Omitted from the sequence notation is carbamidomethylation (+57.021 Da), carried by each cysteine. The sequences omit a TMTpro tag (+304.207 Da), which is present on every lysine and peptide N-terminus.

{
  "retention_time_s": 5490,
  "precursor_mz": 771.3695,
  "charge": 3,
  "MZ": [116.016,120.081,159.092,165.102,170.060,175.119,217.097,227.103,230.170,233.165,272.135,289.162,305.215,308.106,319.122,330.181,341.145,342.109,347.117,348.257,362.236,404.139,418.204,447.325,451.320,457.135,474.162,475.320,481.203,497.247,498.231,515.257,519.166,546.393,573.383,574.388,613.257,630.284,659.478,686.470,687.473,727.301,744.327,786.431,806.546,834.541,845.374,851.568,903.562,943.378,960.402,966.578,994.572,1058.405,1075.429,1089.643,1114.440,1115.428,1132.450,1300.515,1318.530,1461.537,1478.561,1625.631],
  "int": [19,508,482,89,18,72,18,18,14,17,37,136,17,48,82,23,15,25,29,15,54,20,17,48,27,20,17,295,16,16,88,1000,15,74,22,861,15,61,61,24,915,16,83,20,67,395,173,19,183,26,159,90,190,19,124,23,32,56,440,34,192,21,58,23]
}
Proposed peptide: GLVIFCWGDDTNDPENR 0.99
Precursor mass error: +0.1 ppm | Share of listed intensity explained: 92% | Neutral mass: 2311.087 Da | Residues whose order the peaks leave open: none
Fragment ions:
y4	515.257
b4	687.473
b3	574.388
imm. F	120.081
imm. W	159.092
y10	1132.450
b5	834.541
b2	475.320
y11	1318.530
b6	994.572
y7	845.374
y8	960.402
y2	289.162
y9	1075.429
a6	966.578
y4-17	498.231
y6	744.327
internal-CW-28	319.122
a3	546.393
y1	175.119
a5	806.546
a4	659.478
y5	630.284
y12	1478.561
y10-17	1115.428
b1	362.236
internal-FC	308.106
a2	447.325
y2-17	272.135
y11-18	1300.515
y10-18	1114.440
internal-CW	347.117
y8-17	943.378
y13	1625.631
y12-17	1461.537
internal-CWG	404.139
y9-17	1058.405
internal-PE	227.103
internal-WGDD	474.162
y3	418.204
tag ion	305.215
y6-17	727.301
y4-18	497.247
internal-PEN	341.145
internal-CWGD	519.166
y5-17	613.257

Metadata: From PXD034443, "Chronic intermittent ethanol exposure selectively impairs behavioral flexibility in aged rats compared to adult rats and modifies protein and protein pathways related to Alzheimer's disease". The analysed material came from Rattus norvegicus. Protein cleavage by trypsin. The instrument was Q Exactive HF.